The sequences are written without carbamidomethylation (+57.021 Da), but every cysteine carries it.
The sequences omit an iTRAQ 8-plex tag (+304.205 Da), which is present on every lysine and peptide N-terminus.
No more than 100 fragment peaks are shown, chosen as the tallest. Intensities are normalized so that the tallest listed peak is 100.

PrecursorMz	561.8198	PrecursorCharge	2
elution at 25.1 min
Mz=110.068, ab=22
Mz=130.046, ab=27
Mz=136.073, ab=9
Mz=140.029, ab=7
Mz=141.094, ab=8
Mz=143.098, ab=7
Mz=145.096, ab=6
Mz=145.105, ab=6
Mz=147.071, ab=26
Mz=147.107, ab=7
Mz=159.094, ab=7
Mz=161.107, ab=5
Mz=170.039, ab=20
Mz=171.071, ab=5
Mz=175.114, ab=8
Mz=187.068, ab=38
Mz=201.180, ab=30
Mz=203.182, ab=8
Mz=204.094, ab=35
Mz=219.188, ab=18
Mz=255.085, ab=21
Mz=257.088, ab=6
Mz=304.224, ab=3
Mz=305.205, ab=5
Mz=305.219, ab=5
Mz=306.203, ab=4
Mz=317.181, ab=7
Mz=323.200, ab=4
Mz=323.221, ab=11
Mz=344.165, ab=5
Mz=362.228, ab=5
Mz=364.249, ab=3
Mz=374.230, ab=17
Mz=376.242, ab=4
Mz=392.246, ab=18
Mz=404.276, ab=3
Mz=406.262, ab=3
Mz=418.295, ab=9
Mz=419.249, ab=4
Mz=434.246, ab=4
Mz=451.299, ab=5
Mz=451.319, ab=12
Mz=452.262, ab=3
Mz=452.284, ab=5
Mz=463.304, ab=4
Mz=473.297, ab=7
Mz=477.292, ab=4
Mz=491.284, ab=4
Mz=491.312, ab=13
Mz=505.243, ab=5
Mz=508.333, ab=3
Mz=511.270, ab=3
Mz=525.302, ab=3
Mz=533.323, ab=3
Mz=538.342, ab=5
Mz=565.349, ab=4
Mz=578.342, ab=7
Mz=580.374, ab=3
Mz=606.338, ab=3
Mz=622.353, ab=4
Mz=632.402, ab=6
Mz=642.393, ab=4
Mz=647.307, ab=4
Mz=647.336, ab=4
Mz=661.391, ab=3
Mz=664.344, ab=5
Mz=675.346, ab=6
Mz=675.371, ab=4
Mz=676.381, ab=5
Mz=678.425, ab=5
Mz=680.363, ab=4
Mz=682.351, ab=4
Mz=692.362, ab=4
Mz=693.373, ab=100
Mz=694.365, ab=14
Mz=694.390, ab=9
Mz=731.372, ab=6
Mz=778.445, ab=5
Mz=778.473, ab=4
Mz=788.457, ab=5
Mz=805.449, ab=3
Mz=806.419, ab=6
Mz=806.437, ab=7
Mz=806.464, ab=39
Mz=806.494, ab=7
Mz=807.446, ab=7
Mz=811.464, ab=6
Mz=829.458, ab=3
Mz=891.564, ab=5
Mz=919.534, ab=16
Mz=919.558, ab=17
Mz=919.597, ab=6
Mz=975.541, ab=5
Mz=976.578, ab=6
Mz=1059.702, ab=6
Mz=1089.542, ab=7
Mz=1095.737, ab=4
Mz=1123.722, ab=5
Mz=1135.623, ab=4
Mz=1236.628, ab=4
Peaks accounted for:
204.09	y2 +GQ
317.18	y3 +L
392.25	b1 +S
491.31	b2 +V
578.34	b3 +S
693.37	b4 +D
806.46	b5 +I
919.53	b6 +L
976.58	b7 +G
187.07	y2-NH3
473.30	b2-H2O
675.37	b4-H2O
788.46	b5-H2O
364.25	a1
Top hit: SVSDILGQ (0.99)
Modifications: only the fixed ones; Elemental formula: C41[13C]7H83N12[15N]O17; Monoisotopic mass: 1121.6235 Da; Matched intensity: 33%; Backbone bonds with an ion: 7 of 7; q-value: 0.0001

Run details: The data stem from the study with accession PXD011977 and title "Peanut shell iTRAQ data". The specimen is from Arachis hypogaea. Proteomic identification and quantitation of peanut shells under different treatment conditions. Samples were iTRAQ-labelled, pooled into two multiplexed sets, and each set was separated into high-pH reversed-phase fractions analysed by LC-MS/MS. Conditions of this sample: run type: fraction series; material: shell; extract: high-pH reversed-phase peptide fraction; itraq channels: mixed treatment conditions. Digestion of the proteins employed trypsin. Spectra were acquired on TripleTOF 5600.